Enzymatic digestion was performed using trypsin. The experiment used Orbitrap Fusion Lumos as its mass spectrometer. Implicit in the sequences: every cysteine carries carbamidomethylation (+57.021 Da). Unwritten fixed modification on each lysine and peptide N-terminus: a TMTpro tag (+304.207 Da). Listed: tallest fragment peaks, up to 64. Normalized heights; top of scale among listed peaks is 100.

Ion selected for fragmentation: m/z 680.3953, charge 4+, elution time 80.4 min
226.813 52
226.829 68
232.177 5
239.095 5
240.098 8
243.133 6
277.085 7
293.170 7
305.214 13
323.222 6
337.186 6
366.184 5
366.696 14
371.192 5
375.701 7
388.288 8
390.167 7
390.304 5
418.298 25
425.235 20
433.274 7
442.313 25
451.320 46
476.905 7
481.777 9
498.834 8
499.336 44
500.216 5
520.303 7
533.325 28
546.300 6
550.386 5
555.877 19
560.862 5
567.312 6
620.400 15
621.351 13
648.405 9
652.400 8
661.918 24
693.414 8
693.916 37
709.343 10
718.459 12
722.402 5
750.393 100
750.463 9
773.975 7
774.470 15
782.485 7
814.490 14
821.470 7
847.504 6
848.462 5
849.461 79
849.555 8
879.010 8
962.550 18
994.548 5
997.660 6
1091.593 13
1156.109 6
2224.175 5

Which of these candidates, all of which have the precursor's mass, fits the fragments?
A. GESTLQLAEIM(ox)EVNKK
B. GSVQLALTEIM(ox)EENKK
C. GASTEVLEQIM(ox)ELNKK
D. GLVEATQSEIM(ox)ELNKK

C, namely GASTEVLEQIM(ox)ELNKK.

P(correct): 0.99
Peaks accounted for: 451.320 [y1] | 442.313 [y2^2+] | 997.660 [y3] | 499.336 [y3^2+] | 555.877 [y4^2+] | 620.400 [y5^2+] | 693.916 [y6^2+] | 750.463 [y7^2+] | 814.490 [y8^2+] | 879.010 [y9^2+] | 433.274 [b2] | 520.303 [b3] | 621.351 [b4] | 750.393 [b5] | 849.461 [b6] | 962.550 [b7] | 1091.593 [b8] | 661.918 [y6-CH4SO^2+] | 718.459 [y7-CH4SO^2+] | 782.485 [y8-CH4SO^2+] | 722.402 [a5] | 821.470 [a6] | 243.133 [int(LE)] | 277.085 [int(M(ox)E)] | 371.192 [int(LEQ)] | 390.167 [int(IM(ox)E)] | 305.214 [cleaved tag]